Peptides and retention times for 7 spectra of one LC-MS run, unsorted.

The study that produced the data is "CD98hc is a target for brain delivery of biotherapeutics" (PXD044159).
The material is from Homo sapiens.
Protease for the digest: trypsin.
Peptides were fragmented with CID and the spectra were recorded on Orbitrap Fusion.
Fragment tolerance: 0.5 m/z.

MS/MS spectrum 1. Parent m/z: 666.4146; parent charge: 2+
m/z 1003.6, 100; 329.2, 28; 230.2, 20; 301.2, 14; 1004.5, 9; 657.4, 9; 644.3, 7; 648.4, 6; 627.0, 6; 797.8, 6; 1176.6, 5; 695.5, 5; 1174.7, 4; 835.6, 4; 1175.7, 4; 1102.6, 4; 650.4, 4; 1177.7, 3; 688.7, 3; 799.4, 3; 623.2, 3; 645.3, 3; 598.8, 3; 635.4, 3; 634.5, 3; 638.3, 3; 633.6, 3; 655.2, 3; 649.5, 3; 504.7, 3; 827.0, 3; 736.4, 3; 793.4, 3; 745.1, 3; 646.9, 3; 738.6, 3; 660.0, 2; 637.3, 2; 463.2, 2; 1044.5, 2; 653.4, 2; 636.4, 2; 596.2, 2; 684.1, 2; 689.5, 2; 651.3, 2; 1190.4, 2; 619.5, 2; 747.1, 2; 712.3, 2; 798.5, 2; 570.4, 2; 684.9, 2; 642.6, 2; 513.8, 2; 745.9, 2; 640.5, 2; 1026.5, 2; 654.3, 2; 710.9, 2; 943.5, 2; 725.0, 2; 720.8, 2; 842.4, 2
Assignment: (tmt)-VPAVVFTTLR, probability 99%
Fragment annotation:
m/z 1003.6, 100 [y9]; 329.2, 28 [b1]; 230.2, 20 [none]; 301.2, 14 [a1]; 1004.5, 9 [y9 isotope]; 657.4, 9 [precursor-H2O++]; 644.3, 7 [none]; 648.4, 6 [none]; 627.0, 6 [none]; 797.8, 6 [none]; 1176.6, 5 [none]; 695.5, 5 [b5]; 1174.7, 4 [none]; 835.6, 4 [y7]; 1175.7, 4 [none]; 1102.6, 4 [none]; 650.4, 4 [none]; 1177.7, 3 [none]; 688.7, 3 [none]; 799.4, 3 [none]; 623.2, 3 [none]; 645.3, 3 [none]; 598.8, 3 [none]; 635.4, 3 [none]; 634.5, 3 [none]; 638.3, 3 [none]; 633.6, 3 [none]; 655.2, 3 [none]; 649.5, 3 [none]; 504.7, 3 [none]; 827.0, 3 [none]; 736.4, 3 [y6]; 793.4, 3 [none]; 745.1, 3 [none]; 646.9, 3 [none]; 738.6, 3 [none]; 660.0, 2 [none]; 637.3, 2 [y5]; 463.2, 2 [none]; 1044.5, 2 [b8]; 653.4, 2 [none]; 636.4, 2 [none]; 596.2, 2 [b4]; 684.1, 2 [none]; 689.5, 2 [none]; 651.3, 2 [none]; 1190.4, 2 [none]; 619.5, 2 [none]; 747.1, 2 [none]; 712.3, 2 [none]; 798.5, 2 [none]; 570.4, 2 [none]; 684.9, 2 [none]; 642.6, 2 [none]; 513.8, 2 [none]; 745.9, 2 [none]; 640.5, 2 [none]; 1026.5, 2 [none]; 654.3, 2 [none]; 710.9, 2 [none]; 943.5, 2 [b7]; 725.0, 2 [none]; 720.8, 2 [none]; 842.4, 2 [b6]
Eluted at 132.3 min

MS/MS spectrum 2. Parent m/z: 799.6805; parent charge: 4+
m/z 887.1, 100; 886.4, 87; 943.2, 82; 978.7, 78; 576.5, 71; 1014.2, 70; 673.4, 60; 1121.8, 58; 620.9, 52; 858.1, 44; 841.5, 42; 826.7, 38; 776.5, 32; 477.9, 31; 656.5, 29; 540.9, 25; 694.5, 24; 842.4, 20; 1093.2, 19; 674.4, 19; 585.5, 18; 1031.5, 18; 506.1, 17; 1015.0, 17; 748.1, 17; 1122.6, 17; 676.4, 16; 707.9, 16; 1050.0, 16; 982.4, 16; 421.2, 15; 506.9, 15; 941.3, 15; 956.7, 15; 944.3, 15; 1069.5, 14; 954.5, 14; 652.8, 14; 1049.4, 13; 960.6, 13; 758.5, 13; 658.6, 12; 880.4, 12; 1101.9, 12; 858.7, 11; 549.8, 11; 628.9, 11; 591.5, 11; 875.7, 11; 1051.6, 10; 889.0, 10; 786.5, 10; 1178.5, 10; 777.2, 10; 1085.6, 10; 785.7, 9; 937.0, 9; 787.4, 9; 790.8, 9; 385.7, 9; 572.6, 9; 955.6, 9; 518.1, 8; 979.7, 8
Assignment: (tmt)-VSWAPALGSAAALGYHVQFGPLRGGEAQR, probability 99%
Fragment annotation:
m/z 887.1, 100 [none]; 886.4, 87 [y8]; 943.2, 82 [y17++]; 978.7, 78 [y18++]; 576.5, 71 [none]; 1014.2, 70 [y19++]; 673.4, 60 [b4]; 1121.8, 58 [y22++]; 620.9, 52 [none]; 858.1, 44 [y15++]; 841.5, 42 [b6]; 826.7, 38 [none]; 776.5, 32 [y14++]; 477.9, 31 [none]; 656.5, 29 [none]; 540.9, 25 [none]; 694.5, 24 [none]; 842.4, 20 [b6 isotope]; 1093.2, 19 [y21++]; 674.4, 19 [b4 isotope]; 585.5, 18 [none]; 1031.5, 18 [none]; 506.1, 17 [none]; 1015.0, 17 [none]; 748.1, 17 [none]; 1122.6, 17 [none]; 676.4, 16 [none]; 707.9, 16 [none]; 1050.0, 16 [none]; 982.4, 16 [none]; 421.2, 15 [none]; 506.9, 15 [none]; 941.3, 15 [b17++]; 956.7, 15 [y28+++]; 944.3, 15 [none]; 1069.5, 14 [none]; 954.5, 14 [b7]; 652.8, 14 [none]; 1049.4, 13 [none]; 960.6, 13 [none]; 758.5, 13 [none]; 658.6, 12 [y12++]; 880.4, 12 [none]; 1101.9, 12 [none]; 858.7, 11 [none]; 549.8, 11 [none]; 628.9, 11 [none]; 591.5, 11 [none]; 875.7, 11 [none]; 1051.6, 10 [none]; 889.0, 10 [none]; 786.5, 10 [none]; 1178.5, 10 [y23++]; 777.2, 10 [none]; 1085.6, 10 [none]; 785.7, 9 [none]; 937.0, 9 [none]; 787.4, 9 [none]; 790.8, 9 [none]; 385.7, 9 [none]; 572.6, 9 [y15+++]; 955.6, 9 [b7 isotope]; 518.1, 8 [none]; 979.7, 8 [none]
Eluted at 146.5 min

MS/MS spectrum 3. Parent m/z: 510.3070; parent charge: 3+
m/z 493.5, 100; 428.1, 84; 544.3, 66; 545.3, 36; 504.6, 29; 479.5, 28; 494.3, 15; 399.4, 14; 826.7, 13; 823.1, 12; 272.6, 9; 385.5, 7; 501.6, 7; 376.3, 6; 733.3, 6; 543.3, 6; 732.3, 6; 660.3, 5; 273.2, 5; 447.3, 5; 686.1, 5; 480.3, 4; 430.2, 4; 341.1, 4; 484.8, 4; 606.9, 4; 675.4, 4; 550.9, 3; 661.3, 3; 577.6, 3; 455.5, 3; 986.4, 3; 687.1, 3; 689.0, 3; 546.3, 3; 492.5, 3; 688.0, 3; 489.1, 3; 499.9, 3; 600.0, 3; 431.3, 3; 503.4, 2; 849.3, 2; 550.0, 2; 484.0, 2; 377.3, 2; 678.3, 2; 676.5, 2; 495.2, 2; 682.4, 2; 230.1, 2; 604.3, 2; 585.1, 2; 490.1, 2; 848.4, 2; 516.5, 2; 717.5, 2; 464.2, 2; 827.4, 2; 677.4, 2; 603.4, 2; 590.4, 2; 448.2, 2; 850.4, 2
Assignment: (tmt)-FLLGHGMPAK(tmt), probability 99%
Fragment annotation:
m/z 493.5, 100 [b7++]; 428.1, 84 [b6++]; 544.3, 66 [y3]; 545.3, 36 [none]; 504.6, 29 [precursor-H2O+++]; 479.5, 28 [none]; 494.3, 15 [none]; 399.4, 14 [b5++]; 826.7, 13 [none]; 823.1, 12 [none]; 272.6, 9 [y3++]; 385.5, 7 [none]; 501.6, 7 [none]; 376.3, 6 [y1]; 733.3, 6 [none]; 543.3, 6 [none]; 732.3, 6 [y5]; 660.3, 5 [b4]; 273.2, 5 [none]; 447.3, 5 [y2]; 686.1, 5 [none]; 480.3, 4 [none]; 430.2, 4 [y2-NH3]; 341.1, 4 [none]; 484.8, 4 [none]; 606.9, 4 [none]; 675.4, 4 [y4]; 550.9, 3 [none]; 661.3, 3 [none]; 577.6, 3 [none]; 455.5, 3 [none]; 986.4, 3 [none]; 687.1, 3 [none]; 689.0, 3 [none]; 546.3, 3 [none]; 492.5, 3 [none]; 688.0, 3 [none]; 489.1, 3 [none]; 499.9, 3 [none]; 600.0, 3 [none]; 431.3, 3 [none]; 503.4, 2 [none]; 849.3, 2 [none]; 550.0, 2 [none]; 484.0, 2 [none]; 377.3, 2 [none]; 678.3, 2 [none]; 676.5, 2 [none]; 495.2, 2 [none]; 682.4, 2 [none]; 230.1, 2 [none]; 604.3, 2 [none]; 585.1, 2 [none]; 490.1, 2 [none]; 848.4, 2 [none]; 516.5, 2 [none]; 717.5, 2 [none]; 464.2, 2 [none]; 827.4, 2 [none]; 677.4, 2 [none]; 603.4, 2 [b3]; 590.4, 2 [none]; 448.2, 2 [y2 isotope]; 850.4, 2 [none]
Eluted at 90.5 min

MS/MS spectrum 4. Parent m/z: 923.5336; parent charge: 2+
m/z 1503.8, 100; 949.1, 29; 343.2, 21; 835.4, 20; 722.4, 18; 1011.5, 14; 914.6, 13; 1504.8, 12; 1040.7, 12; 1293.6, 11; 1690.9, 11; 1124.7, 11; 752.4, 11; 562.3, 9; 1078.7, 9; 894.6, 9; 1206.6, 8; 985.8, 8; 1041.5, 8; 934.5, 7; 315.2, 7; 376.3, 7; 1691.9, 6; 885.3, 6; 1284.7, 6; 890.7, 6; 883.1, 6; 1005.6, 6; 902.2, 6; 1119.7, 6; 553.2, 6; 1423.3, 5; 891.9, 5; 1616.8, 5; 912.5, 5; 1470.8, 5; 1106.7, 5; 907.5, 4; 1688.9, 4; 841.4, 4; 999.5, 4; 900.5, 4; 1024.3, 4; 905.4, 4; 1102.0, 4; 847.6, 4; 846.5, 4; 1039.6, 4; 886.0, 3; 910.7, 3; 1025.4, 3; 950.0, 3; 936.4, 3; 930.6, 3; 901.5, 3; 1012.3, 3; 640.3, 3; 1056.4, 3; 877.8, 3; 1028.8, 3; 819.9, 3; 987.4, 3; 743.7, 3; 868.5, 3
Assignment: (tmt)-LPLSSNAVLC(cam)WK(tmt), probability 99%
Fragment annotation:
m/z 1503.8, 100 [y11]; 949.1, 29 [none]; 343.2, 21 [b1]; 835.4, 20 [y4]; 722.4, 18 [y3]; 1011.5, 14 [b8]; 914.6, 13 [precursor-H2O++]; 1504.8, 12 [y11 isotope]; 1040.7, 12 [none]; 1293.6, 11 [y9]; 1690.9, 11 [none]; 1124.7, 11 [b9]; 752.4, 11 [y11++]; 562.3, 9 [y2]; 1078.7, 9 [none]; 894.6, 9 [b7-H2O]; 1206.6, 8 [y8]; 985.8, 8 [none]; 1041.5, 8 [none]; 934.5, 7 [y5]; 315.2, 7 [a1]; 376.3, 7 [y1]; 1691.9, 6 [none]; 885.3, 6 [none]; 1284.7, 6 [b10]; 890.7, 6 [none]; 883.1, 6 [none]; 1005.6, 6 [y6]; 902.2, 6 [none]; 1119.7, 6 [y7]; 553.2, 6 [none]; 1423.3, 5 [none]; 891.9, 5 [none]; 1616.8, 5 [none]; 912.5, 5 [b7]; 1470.8, 5 [b11]; 1106.7, 5 [b9-H2O]; 907.5, 4 [none]; 1688.9, 4 [none]; 841.4, 4 [b6]; 999.5, 4 [none]; 900.5, 4 [none]; 1024.3, 4 [none]; 905.4, 4 [none]; 1102.0, 4 [none]; 847.6, 4 [none]; 846.5, 4 [none]; 1039.6, 4 [none]; 886.0, 3 [none]; 910.7, 3 [none]; 1025.4, 3 [none]; 950.0, 3 [none]; 936.4, 3 [none]; 930.6, 3 [none]; 901.5, 3 [none]; 1012.3, 3 [b8 isotope]; 640.3, 3 [b4]; 1056.4, 3 [none]; 877.8, 3 [none]; 1028.8, 3 [none]; 819.9, 3 [none]; 987.4, 3 [none]; 743.7, 3 [none]; 868.5, 3 [none]
Eluted at 155.6 min

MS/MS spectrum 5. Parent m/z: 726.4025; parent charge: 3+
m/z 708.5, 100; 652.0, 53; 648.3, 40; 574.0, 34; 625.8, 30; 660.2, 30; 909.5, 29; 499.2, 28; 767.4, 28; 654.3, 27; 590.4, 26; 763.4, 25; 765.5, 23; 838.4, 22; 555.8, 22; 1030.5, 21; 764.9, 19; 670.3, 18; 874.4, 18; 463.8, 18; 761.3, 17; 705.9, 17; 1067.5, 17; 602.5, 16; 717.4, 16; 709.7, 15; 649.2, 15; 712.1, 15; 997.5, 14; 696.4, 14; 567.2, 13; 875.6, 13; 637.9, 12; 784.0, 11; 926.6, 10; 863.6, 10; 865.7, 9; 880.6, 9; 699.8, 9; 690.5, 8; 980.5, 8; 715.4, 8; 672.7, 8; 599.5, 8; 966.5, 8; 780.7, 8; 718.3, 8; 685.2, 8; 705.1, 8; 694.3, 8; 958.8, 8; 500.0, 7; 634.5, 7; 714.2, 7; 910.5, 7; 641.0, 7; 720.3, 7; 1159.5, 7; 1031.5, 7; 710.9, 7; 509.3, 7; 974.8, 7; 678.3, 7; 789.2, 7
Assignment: (tmt)-ESAFVYALSAAAISHAIAR, probability 99%
Fragment annotation:
m/z 708.5, 100 [none]; 652.0, 53 [none]; 648.3, 40 [none]; 574.0, 34 [none]; 625.8, 30 [none]; 660.2, 30 [none]; 909.5, 29 [y9]; 499.2, 28 [none]; 767.4, 28 [y7]; 654.3, 27 [y6]; 590.4, 26 [none]; 763.4, 25 [b5]; 765.5, 23 [none]; 838.4, 22 [y8]; 555.8, 22 [none]; 1030.5, 21 [none]; 764.9, 19 [none]; 670.3, 18 [b11++]; 874.4, 18 [b15++]; 463.8, 18 [none]; 761.3, 17 [none]; 705.9, 17 [b12++]; 1067.5, 17 [y11]; 602.5, 16 [none]; 717.4, 16 [none]; 709.7, 15 [none]; 649.2, 15 [none]; 712.1, 15 [none]; 997.5, 14 [b7]; 696.4, 14 [none]; 567.2, 13 [y5]; 875.6, 13 [none]; 637.9, 12 [none]; 784.0, 11 [none]; 926.6, 10 [b6]; 863.6, 10 [none]; 865.7, 9 [none]; 880.6, 9 [none]; 699.8, 9 [none]; 690.5, 8 [none]; 980.5, 8 [y10]; 715.4, 8 [none]; 672.7, 8 [none]; 599.5, 8 [b9++]; 966.5, 8 [b17++]; 780.7, 8 [none]; 718.3, 8 [none]; 685.2, 8 [none]; 705.1, 8 [none]; 694.3, 8 [none]; 958.8, 8 [none]; 500.0, 7 [none]; 634.5, 7 [none]; 714.2, 7 [none]; 910.5, 7 [y9 isotope]; 641.0, 7 [none]; 720.3, 7 [none]; 1159.5, 7 [none]; 1031.5, 7 [none]; 710.9, 7 [none]; 509.3, 7 [none]; 974.8, 7 [none]; 678.3, 7 [none]; 789.2, 7 [none]
Eluted at 168.8 min

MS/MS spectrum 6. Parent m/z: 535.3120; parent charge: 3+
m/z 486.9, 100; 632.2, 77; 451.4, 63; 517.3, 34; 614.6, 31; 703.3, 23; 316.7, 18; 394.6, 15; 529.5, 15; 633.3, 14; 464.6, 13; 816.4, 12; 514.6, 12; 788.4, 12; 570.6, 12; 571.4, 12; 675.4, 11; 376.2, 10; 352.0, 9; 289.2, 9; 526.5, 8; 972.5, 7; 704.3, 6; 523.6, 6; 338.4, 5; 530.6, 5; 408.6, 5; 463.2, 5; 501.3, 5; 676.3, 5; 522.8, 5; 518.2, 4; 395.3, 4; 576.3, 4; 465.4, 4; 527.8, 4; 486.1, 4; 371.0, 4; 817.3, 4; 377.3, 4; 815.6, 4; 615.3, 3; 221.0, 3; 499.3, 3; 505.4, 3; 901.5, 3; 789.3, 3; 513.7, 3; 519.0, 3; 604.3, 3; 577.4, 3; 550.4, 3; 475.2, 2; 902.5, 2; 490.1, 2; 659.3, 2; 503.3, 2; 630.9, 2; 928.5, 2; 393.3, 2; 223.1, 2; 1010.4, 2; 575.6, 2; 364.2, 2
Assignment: (tmt)-FVQALLAPC(cam)SLR, probability 99%
Fragment annotation:
m/z 486.9, 100 [b7++]; 632.2, 77 [y5]; 451.4, 63 [b6++]; 517.3, 34 [none]; 614.6, 31 [y11++]; 703.3, 23 [y6]; 316.7, 18 [y5++]; 394.6, 15 [none]; 529.5, 15 [precursor-H2O+++]; 633.3, 14 [y5 isotope]; 464.6, 13 [none]; 816.4, 12 [y7]; 514.6, 12 [none]; 788.4, 12 [b5]; 570.6, 12 [none]; 571.4, 12 [none]; 675.4, 11 [b4]; 376.2, 10 [none]; 352.0, 9 [y6++]; 289.2, 9 [none]; 526.5, 8 [b8-H2O++]; 972.5, 7 [b7]; 704.3, 6 [y6 isotope]; 523.6, 6 [none]; 338.4, 5 [none]; 530.6, 5 [none]; 408.6, 5 [y7++]; 463.2, 5 [none]; 501.3, 5 [none]; 676.3, 5 [b4 isotope]; 522.8, 5 [none]; 518.2, 4 [none]; 395.3, 4 [none]; 576.3, 4 [a3]; 465.4, 4 [y8++]; 527.8, 4 [none]; 486.1, 4 [none]; 371.0, 4 [none]; 817.3, 4 [y7 isotope]; 377.3, 4 [none]; 815.6, 4 [none]; 615.3, 3 [none]; 221.0, 3 [none]; 499.3, 3 [none]; 505.4, 3 [none]; 901.5, 3 [b6]; 789.3, 3 [b5 isotope]; 513.7, 3 [none]; 519.0, 3 [none]; 604.3, 3 [b3]; 577.4, 3 [none]; 550.4, 3 [none]; 475.2, 2 [none]; 902.5, 2 [b6 isotope]; 490.1, 2 [none]; 659.3, 2 [none]; 503.3, 2 [none]; 630.9, 2 [none]; 928.5, 2 [none]; 393.3, 2 [none]; 223.1, 2 [none]; 1010.4, 2 [none]; 575.6, 2 [none]; 364.2, 2 [none]
Eluted at 148.9 min

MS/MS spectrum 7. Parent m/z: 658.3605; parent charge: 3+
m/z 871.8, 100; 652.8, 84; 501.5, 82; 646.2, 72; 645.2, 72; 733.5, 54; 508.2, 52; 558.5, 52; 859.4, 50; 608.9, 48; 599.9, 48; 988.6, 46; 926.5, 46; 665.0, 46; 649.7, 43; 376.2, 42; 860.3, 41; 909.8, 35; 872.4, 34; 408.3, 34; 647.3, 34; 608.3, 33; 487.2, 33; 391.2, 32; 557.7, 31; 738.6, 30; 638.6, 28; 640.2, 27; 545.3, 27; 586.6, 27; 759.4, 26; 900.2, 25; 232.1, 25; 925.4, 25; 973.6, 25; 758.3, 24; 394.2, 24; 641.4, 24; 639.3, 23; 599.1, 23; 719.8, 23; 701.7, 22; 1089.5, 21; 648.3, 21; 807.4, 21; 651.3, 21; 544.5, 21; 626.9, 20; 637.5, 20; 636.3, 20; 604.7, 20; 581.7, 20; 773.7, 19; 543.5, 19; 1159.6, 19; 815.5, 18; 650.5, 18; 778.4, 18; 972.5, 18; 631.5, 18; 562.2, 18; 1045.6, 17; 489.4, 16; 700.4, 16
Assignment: (tmt)-RGQPFWLTLHFEGR, probability 99%
Fragment annotation:
m/z 871.8, 100 [b12++]; 652.8, 84 [none]; 501.5, 82 [b6++]; 646.2, 72 [none]; 645.2, 72 [y5]; 733.5, 54 [b10++]; 508.2, 52 [y4]; 558.5, 52 [none]; 859.4, 50 [y7]; 608.9, 48 [none]; 599.9, 48 [none]; 988.6, 46 [none]; 926.5, 46 [none]; 665.0, 46 [b9++]; 649.7, 43 [none]; 376.2, 42 [none]; 860.3, 41 [none]; 909.8, 35 [none]; 872.4, 34 [none]; 408.3, 34 [b5++]; 647.3, 34 [none]; 608.3, 33 [b8++]; 487.2, 33 [y8++]; 391.2, 32 [none]; 557.7, 31 [b7++]; 738.6, 30 [none]; 638.6, 28 [none]; 640.2, 27 [none]; 545.3, 27 [none]; 586.6, 27 [none]; 759.4, 26 [none]; 900.2, 25 [b13++]; 232.1, 25 [y2]; 925.4, 25 [none]; 973.6, 25 [none]; 758.3, 24 [y6]; 394.2, 24 [none]; 641.4, 24 [none]; 639.3, 23 [none]; 599.1, 23 [none]; 719.8, 23 [none]; 701.7, 22 [y11++]; 1089.5, 21 [none]; 648.3, 21 [none]; 807.4, 21 [b11++]; 651.3, 21 [b4-NH3]; 544.5, 21 [none]; 626.9, 20 [none]; 637.5, 20 [none]; 636.3, 20 [none]; 604.7, 20 [none]; 581.7, 20 [none]; 773.7, 19 [none]; 543.5, 19 [none]; 1159.6, 19 [none]; 815.5, 18 [b5]; 650.5, 18 [none]; 778.4, 18 [none]; 972.5, 18 [y8]; 631.5, 18 [none]; 562.2, 18 [none]; 1045.6, 17 [none]; 489.4, 16 [b10+++]; 700.4, 16 [none]
Eluted at 107.0 min